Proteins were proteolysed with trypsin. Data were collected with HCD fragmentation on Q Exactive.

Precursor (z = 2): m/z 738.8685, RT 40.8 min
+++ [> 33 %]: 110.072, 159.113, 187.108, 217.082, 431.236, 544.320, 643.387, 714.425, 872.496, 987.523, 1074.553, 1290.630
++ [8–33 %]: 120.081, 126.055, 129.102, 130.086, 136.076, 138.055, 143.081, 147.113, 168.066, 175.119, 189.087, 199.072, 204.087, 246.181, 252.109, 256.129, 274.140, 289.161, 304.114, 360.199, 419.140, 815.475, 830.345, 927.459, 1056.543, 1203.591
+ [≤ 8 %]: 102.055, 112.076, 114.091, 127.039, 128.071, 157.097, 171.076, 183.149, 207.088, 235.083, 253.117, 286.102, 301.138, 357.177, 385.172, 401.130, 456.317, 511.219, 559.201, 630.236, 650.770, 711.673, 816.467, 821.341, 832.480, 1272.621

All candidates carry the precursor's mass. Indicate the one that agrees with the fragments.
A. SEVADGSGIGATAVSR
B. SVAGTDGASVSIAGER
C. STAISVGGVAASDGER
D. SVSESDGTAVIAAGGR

D, namely SVSESDGTAVIAAGGR.

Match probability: 99%
What each peak is:
* 175.119 = y1
* 289.161 = y3
* 360.199 = y4
* 431.236 = y5
* 544.320 = y6
* 643.387 = y7
* 714.425 = y8
* 815.475 = y9
* 872.496 = y10
* 987.523 = y11
* 1074.553 = y12
* 1203.591 = y13
* 1290.630 = y14
* 187.108 = b2
* 274.140 = b3
* 1056.543 = y12-18
* 1272.621 = y14-18
* 256.129 = b3-18
* 385.172 = b4-18
* 159.113 = a2
* 143.081 = AA internal
* 189.087 = SE-28 internal
* 199.072 = SE-18 internal
* 217.082 = SE internal
* 286.102 = SES-18 internal
* 304.114 = SES internal
* 419.140 = SESD internal
* 102.055 = immonium E